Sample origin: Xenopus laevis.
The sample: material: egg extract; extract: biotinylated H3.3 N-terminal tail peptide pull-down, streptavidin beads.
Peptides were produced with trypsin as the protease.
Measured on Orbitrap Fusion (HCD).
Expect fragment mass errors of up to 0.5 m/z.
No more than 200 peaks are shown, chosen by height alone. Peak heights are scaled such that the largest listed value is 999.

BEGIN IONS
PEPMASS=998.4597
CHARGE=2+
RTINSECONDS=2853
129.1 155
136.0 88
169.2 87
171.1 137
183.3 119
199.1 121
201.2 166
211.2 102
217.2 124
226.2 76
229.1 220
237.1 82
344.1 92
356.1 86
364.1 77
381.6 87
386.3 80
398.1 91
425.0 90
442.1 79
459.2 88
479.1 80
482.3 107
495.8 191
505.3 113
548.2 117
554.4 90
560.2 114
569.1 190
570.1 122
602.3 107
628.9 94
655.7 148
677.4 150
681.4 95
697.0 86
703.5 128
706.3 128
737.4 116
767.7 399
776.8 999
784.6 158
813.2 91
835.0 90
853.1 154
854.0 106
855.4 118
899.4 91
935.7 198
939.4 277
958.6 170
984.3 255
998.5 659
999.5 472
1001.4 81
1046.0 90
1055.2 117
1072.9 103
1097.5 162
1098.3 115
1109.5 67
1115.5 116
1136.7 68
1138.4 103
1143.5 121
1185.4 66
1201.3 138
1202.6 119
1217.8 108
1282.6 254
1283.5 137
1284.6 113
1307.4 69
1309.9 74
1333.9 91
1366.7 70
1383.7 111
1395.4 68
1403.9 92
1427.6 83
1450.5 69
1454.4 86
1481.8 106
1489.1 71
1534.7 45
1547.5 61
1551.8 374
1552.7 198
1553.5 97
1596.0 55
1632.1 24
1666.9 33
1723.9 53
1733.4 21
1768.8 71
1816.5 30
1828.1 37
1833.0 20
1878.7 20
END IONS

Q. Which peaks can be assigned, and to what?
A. [(482.3, "y4+"), (569.1, "y5+"), (706.3, "y6+"), (853.1, "y7+"), (984.3, "y8+"), (1097.5, "y9+"), (1282.6, "y11+"), (1383.7, "y12+"), (1454.4, "y13+"), (1551.8, "y14+"), (776.8, "y14++"), (1666.9, "y15+"), (229.1, "b2+"), (899.4, "b9+"), (1143.5, "b11+"), (1427.6, "b13+"), (129.1, "y1-H2O+"), (1366.7, "y12-NH3+"), (1534.7, "y14-NH3+"), (767.7, "y14-H2O++"), (211.2, "b2-H2O+"), (1833.0, "b17-NH3+"), (201.2, "a2+"), (136.0, "Y immonium"), (854.0, "y7+ isotope"), (1283.5, "y11+ isotope"), (1552.7, "y14+ isotope")]

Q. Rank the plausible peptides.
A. EVTDPATGQIMFHSYGDK
Probability correct: 99%

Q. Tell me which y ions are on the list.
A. y4, y5, y6, y7, y8, y9, y11, y12, y13, y14 and y15.

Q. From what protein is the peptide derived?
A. acetyl-CoA carboxylase (LOC108715603, A0A1L8HZX3), residues 1634 to 1651.